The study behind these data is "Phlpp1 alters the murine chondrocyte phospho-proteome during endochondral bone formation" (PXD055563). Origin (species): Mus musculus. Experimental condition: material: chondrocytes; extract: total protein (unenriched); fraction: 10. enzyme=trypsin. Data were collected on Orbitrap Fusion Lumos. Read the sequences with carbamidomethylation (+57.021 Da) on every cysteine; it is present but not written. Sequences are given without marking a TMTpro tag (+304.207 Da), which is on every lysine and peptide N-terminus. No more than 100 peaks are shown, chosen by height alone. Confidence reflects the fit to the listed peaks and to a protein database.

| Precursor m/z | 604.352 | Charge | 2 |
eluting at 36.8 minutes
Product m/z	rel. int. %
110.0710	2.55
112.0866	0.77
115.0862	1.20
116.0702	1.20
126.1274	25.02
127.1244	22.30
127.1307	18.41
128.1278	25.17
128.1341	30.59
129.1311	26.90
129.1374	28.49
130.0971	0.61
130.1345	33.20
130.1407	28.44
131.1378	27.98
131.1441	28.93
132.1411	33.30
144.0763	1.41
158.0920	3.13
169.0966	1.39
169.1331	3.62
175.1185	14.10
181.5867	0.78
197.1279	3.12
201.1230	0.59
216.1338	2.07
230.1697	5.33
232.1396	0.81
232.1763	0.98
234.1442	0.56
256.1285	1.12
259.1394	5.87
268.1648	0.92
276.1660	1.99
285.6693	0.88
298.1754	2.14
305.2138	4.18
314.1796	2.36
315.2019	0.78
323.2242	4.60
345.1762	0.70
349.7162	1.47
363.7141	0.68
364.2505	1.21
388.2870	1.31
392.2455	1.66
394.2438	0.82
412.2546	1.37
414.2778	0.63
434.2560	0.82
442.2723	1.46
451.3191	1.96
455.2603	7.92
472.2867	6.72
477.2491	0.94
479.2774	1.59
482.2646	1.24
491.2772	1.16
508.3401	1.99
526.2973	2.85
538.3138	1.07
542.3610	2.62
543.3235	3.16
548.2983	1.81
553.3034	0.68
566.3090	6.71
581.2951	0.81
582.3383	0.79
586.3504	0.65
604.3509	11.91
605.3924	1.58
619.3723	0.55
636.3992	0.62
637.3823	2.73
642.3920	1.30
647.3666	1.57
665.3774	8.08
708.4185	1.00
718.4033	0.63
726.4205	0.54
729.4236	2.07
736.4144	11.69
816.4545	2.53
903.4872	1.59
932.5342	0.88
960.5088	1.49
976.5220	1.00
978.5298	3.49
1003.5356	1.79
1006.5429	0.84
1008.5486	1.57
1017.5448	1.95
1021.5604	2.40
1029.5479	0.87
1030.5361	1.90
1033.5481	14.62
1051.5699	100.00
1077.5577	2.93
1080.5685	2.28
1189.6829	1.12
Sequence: SSSVAPVTR - 0.99
Elemental formula: C45[13C]7H91N13[15N]2O17
Intensity explained: 69%
Bonds covered: 7 of 8
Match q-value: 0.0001
Protein: Protein sidekick-2 (Sdk2, Q6V4S5)
Location: 294-302
Taxon: Mus musculus
Precursor neutral mass: 1206.689 Da
Residues whose order the peaks leave open: P6-V7
Marked peaks: reporter ion at 132.14, reporter ion at 130.13, reporter ion at 128.13, reporter ion at 131.14, reporter ion at 129.14, reporter ion at 130.14, reporter ion at 131.14, reporter ion at 129.13, reporter ion at 128.13, reporter ion at 126.13, reporter ion at 127.12, reporter ion at 127.13, y1 at 175.12, precursor++ at 604.35, b5 at 736.41, b4 at 665.38, y4-NH3 at 455.26, y4 at 472.29, b3 at 566.31, y2-NH3 at 259.14, tag ion at 305.21, y5 at 543.32, y1-NH3 at 158.09, y5-NH3 at 526.30, a4 at 637.38, y8 at 816.45, int(PVT) at 298.18, y7 at 729.42, y2 at 276.17, b3-H2O at 548.30, b1 at 392.25, b2 at 479.28, b4-H2O at 647.37, y6 at 642.39, a1 at 364.25, a3 at 538.31, a5 at 708.42, int(VAP) at 268.16, b7 at 932.53, imm R-NH3 at 112.09, int(SSVA) at 345.18, b5-H2O at 718.40